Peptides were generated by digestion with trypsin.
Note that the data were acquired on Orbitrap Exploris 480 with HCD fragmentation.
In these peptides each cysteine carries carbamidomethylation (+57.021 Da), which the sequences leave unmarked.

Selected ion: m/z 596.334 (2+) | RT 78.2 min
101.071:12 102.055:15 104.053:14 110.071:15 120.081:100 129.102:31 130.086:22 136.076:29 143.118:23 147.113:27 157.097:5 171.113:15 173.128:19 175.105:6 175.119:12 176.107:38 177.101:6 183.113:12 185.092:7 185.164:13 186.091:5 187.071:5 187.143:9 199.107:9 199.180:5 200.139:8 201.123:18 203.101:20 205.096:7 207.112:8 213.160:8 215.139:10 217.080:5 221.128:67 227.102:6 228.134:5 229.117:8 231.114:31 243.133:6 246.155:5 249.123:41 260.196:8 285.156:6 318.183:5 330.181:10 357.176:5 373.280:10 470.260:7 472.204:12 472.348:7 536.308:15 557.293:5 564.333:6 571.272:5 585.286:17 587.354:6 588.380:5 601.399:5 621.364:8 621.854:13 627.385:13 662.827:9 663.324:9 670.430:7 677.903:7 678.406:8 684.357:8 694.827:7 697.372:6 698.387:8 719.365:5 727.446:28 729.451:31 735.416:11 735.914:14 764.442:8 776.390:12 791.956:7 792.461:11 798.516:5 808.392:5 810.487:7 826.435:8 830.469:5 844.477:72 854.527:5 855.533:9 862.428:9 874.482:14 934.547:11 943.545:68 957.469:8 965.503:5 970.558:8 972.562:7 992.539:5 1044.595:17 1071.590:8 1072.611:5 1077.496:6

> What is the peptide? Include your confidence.
#1 FTVDGAEVLIK (confidence 0.99)

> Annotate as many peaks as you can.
[(102.055, "imm E"), (120.081, "imm F"), (129.102, "y1-H2O"), (130.086, "y1-NH3"), (147.113, "y1"), (221.128, "a2"), (231.114, "b2-H2O"), (249.123, "b2"), (260.196, "y2"), (330.181, "b3-H2O"), (357.176, "internal-GAEV"), (373.280, "y3"), (472.348, "y4"), (729.451, "y7"), (844.477, "y8"), (943.545, "y9"), (1044.595, "y10")]

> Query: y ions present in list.
y1, y2, y3, y4, y7, y8, y9 and y10.

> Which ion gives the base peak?
m/z 120.081 is assigned as imm F, that is, the immonium ion of phenylalanine.

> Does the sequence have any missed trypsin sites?
None were missed.